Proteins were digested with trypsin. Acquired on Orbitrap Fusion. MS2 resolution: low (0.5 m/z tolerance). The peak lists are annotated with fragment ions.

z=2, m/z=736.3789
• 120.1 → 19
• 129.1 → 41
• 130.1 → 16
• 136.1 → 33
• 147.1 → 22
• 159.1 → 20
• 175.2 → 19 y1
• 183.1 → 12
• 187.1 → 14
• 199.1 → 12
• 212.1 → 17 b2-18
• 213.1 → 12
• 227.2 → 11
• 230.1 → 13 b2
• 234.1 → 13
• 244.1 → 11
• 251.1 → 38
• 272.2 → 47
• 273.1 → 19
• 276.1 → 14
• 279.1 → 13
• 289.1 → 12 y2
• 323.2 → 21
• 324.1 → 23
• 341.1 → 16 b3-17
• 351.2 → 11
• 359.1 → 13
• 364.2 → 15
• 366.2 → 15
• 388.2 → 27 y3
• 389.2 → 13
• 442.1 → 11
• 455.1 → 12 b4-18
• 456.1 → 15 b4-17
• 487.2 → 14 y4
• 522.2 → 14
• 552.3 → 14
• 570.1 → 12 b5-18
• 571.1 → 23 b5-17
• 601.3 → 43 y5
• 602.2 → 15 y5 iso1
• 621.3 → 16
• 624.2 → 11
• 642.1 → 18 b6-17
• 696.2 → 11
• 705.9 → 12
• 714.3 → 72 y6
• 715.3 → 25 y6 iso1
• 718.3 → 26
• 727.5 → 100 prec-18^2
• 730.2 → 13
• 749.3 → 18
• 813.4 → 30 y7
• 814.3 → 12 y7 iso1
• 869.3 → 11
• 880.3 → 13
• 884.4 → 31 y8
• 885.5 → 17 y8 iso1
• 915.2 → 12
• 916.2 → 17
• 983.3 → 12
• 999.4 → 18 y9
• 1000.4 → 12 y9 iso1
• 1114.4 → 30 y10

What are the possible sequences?
QTQDDAVLNVVNR
Match probability: 0.99

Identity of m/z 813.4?
That peak, m/z 813.4, is y7: the last 7 residues (VLNVVNR), charge 1+.

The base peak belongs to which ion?
The ion prec-18^2 accounts for m/z 727.5: the whole peptide after loss of water.

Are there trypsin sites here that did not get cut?
None present.